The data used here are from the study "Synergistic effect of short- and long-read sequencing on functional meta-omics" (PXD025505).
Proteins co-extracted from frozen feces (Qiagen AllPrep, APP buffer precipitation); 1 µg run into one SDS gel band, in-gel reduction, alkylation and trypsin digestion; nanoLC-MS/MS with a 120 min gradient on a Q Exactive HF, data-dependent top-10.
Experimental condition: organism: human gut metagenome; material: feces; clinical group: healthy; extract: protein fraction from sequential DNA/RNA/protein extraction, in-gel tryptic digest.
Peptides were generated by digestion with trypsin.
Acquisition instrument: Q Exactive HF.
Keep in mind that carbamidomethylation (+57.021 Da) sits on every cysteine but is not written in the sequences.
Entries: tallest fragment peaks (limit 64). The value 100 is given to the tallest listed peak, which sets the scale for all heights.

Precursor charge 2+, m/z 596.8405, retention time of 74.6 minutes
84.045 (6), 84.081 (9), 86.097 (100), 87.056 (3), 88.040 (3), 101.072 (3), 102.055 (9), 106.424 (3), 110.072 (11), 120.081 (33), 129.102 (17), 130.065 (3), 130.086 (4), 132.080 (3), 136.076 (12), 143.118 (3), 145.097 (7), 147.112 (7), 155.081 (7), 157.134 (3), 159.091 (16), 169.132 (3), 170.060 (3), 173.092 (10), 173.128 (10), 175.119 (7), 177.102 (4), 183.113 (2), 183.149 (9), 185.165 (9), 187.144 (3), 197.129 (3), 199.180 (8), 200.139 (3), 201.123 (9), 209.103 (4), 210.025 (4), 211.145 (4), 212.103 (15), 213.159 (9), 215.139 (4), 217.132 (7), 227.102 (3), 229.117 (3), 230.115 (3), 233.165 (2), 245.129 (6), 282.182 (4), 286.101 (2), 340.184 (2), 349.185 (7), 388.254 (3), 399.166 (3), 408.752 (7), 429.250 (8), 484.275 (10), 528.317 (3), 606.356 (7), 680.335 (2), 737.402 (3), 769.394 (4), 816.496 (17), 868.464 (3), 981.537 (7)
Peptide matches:
* ATGFPLAFVAAK, 99%
Molecular formula: C58H89N13O14
Calculated mass: 1191.6652 Da
Share of listed intensity explained: 60%
Bond coverage: 6 of 11
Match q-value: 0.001
Neutral mass: 1191.666 Da
Order taken from the database: A1-T2, P5-L6, A7-F8, V9-A11
Fragment matches:
84.045 6 ?
84.081 9 imm K-NH3
86.097 100 imm L/I
87.056 3 ?
88.040 3 ?
101.072 3 ?
102.055 9 ?
106.424 3 ?
110.072 11 ?
120.081 33 imm F
129.102 17 y1-H2O
130.065 3 ?
130.086 4 y1-NH3
132.080 3 ?
136.076 12 ?
143.118 3 ?
145.097 7 a2
147.112 7 y1
155.081 7 b2-H2O
157.134 3 ?
159.091 16 ?
169.132 3 ?
170.060 3 ?
173.092 10 b2
173.128 10 ?
175.119 7 ?
177.102 4 ?
183.113 2 ?
183.149 9 int. PL-CO
185.165 9 ?
187.144 3 ?
197.129 3 ?
199.180 8 ?
200.139 3 y2-H2O
201.123 9 y2-NH3
209.103 4 ?
210.025 4 ?
211.145 4 int. PL
212.103 15 b3-H2O
213.159 9 ?
215.139 4 ?
217.132 7 int. FP-CO
227.102 3 ?
229.117 3 ?
230.115 3 b3
233.165 2 ?
245.129 6 int. FP
282.182 4 int. PLA
286.101 2 ?
340.184 2 ?
349.185 7 ?
388.254 3 y4
399.166 3 ?
408.752 7 y8^2
429.250 8 int. FPLA
484.275 10 ?
528.317 3 int. PLAFV
606.356 7 y6
680.335 2 ?
737.402 3 ?
769.394 4 ?
816.496 17 y8
868.464 3 ?
981.537 7 ?